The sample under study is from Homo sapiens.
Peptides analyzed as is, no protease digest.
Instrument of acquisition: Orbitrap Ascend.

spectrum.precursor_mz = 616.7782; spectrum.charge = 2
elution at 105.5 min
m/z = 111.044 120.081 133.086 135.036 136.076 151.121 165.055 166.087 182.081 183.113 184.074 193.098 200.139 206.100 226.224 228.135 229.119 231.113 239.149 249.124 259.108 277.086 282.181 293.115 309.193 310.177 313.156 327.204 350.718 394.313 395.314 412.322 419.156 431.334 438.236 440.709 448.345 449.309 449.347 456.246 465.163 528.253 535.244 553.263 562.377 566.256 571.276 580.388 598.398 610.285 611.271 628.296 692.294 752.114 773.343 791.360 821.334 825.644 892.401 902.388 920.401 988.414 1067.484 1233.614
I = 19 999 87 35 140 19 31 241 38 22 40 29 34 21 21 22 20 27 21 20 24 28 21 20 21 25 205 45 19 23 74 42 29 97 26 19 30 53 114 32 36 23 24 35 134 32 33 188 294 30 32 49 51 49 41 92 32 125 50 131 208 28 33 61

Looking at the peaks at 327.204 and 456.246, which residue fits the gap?
Taking the difference yields 129.042, in agreement with glutamate (E), residue mass 129.043.

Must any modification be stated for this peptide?
Nope.

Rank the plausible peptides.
{"QVVEDGYEFF": "99%"}

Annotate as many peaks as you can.
120.081 immonium F, 136.076 immonium Y, 166.087 y1, 200.139 a2, 228.135 b2, 229.119 internal VE, 293.115 internal YE, 309.193 b3-H2O, 310.177 b3-NH3, 313.156 y2, 327.204 b3, 438.236 b4-H2O, 456.246 b4, 465.163 internal EDGY, 553.263 b5-H2O, 571.276 b5, 610.285 b6-H2O, 611.271 b6-NH3, 628.296 b6, 773.343 b7-H2O, 791.360 b7, 892.401 a8, 902.388 b8-H2O, 920.401 b8